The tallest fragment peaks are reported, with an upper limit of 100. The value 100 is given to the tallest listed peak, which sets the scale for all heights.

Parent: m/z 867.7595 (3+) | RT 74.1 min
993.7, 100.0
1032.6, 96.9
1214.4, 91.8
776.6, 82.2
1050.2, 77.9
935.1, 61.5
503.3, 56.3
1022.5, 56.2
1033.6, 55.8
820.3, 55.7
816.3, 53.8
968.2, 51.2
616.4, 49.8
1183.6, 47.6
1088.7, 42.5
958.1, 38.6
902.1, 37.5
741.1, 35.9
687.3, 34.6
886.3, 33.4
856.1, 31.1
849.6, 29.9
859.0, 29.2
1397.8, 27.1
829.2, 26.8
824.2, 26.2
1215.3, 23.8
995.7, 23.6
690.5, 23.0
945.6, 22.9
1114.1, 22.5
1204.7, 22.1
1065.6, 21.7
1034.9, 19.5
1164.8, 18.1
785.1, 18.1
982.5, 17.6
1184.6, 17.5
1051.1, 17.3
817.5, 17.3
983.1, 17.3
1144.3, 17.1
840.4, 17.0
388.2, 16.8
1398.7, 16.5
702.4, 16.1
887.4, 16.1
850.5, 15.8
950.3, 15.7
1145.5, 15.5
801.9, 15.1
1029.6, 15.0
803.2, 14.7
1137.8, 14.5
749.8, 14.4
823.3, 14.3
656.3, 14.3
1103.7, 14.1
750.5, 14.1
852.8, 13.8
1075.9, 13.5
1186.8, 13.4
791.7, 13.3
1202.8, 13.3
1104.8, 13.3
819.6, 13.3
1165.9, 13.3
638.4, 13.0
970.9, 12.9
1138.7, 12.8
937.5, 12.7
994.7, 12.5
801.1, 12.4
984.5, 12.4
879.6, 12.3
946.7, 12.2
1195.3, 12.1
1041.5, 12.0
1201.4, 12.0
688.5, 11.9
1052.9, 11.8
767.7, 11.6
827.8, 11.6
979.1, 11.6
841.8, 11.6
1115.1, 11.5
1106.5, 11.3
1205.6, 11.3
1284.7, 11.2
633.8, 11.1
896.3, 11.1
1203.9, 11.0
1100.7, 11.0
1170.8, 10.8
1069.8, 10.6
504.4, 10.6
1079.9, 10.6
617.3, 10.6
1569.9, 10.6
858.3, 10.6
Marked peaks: 388.2: y3 +NVR, 503.3: y4 +D, 616.4: y5 +I, 687.3: y6 +A, 816.3: y7 +E, 945.6: y8 +E, 1032.6: y9 +S, 1103.7: y10 +A, 1204.7: y11 +T, 656.3: b6, 886.3: b8 +DD, 1183.6: b11 +PSI, 1284.7: b12 +T, 1397.8: b13 +I, 749.8: b14++ +T, 1569.9: b15 +A, 829.2: b16++ +S, 958.1: b18++ +EE, 993.7: b19++ +A, 1050.2: b20++ +I, 1164.8: b22++ +DN, 1214.4: b23++ +V, 638.4: b6-H2O, 690.5: b13-H2O++, 741.1: b14-H2O++, 776.6: b15-H2O++, 504.4: y4 iso1, 617.3: y5 iso1, 688.5: y6 iso1, 817.5: y7 iso1, 887.4: b8 iso1, 946.7: y8 iso1, 1033.6: y9 iso1, 1184.6: b11 iso1, 1205.6: y11 iso1, 1398.7: b13 iso1
Rank 1: LIEGGWDDPSITITASEEAIDNVR (confidence 0.99)
PTMs: none; Calculated monoisotopic mass: 2600.2606 Da; Error: -1.5 ppm; Backbone bonds with an ion: 15 of 23; Order not fixed by the main ion series: L1-W6, P9-I11

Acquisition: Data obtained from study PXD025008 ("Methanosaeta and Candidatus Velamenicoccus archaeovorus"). Proteins were cut into peptides with trypsin. Run on LTQ Orbitrap Velos, fragmented with CID. Fragment tolerance: 0.5 m/z.